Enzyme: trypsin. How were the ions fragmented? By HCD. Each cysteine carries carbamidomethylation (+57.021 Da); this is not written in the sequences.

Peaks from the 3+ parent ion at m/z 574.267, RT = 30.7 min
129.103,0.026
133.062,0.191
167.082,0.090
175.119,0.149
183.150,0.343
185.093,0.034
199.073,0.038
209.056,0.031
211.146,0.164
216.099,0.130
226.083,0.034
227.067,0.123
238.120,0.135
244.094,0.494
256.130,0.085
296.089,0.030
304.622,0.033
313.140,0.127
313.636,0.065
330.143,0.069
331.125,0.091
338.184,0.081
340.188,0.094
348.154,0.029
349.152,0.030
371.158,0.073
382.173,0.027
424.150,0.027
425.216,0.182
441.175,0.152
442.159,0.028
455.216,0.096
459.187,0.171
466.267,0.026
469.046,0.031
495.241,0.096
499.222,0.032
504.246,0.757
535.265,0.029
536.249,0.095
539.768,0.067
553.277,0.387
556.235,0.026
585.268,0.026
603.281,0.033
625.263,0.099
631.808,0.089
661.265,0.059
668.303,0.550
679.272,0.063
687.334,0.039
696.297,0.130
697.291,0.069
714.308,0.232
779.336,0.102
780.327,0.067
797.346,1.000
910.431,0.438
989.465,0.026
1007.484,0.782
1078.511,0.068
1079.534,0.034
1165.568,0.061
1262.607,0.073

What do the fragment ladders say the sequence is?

Given a precursor m/z of 574.267 and a charge of 3+, the neutral mass equals 1719.779 Da.

y-ion series, C-terminus onward, starting at 19.018 (water plus a proton):
y1 175.119: +156.101 = R
y2 338.184: +163.065 = Y
y3 425.216: +87.032 = S
y4 553.277: +128.061 = Q
y5 668.303: +115.026 = D
y6 797.346: +129.043 = E
y7 910.431: +113.085 = L/I
y8 1007.484: +97.053 = P
y9 1078.511: +71.027 = A
y11 1262.607: +184.096 = a gap that could be P + S
Taking the last y ion from MH+ leaves 458.18 = an open gap

We read the b series from the N-terminus, starting from a proton (1.007):
b2 244.094: +243.087 = a gap that could be D + Q, or E + N, or G + W
b3 331.125: +87.031 = S
b4 459.187: +128.062 = Q
b5 556.235: +97.048 = P
b7 714.308: +158.073 = a gap that could be A + S, or G + T

Given the precursor mass, the b ion at 556.235 and the y ion at 1078.511 break bonds that are 87.05 apart: S

Result: <gap 243.087>SQPSAPLEDQSYR, incomplete where a mass is shown. Any L could be I.

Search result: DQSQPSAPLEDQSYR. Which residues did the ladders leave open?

243.087: DQ, 243.086 by calculation
Calculated mass 1719.770 Da; observed 1719.779 Da.

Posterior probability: 0.99
Peaks accounted for: 167.082 is PS-H2O internal; 175.119 is y1; 183.150 is PL-CO internal; 185.093 is PS internal; 211.146 is PL internal; 216.099 is a2; 226.083 is b2-H2O; 227.067 is b2-NH3; 238.120 is PSA-H2O internal; 244.094 is b2; 256.130 is PSA internal; 331.125 is b3; 338.184 is y2; 340.188 is PLE internal; 425.216 is y3; 441.175 is b4-H2O; 442.159 is b4-NH3; 455.216 is PLED internal; 459.187 is b4; 466.267 is PSAPL internal; 495.241 is y8-H2O^2+; 504.246 is y8^2+; 535.265 is y4-H2O; 536.249 is y4-NH3; 539.768 is y9^2+; 553.277 is y4; 556.235 is b5; 625.263 is b6-H2O; 631.808 is y11^2+; 668.303 is y5; 696.297 is b7-H2O; 714.308 is b7; 779.336 is y6-H2O; 797.346 is y6; 910.431 is y7; 989.465 is y8-H2O; 1007.484 is y8; 1078.511 is y9; 1262.607 is y11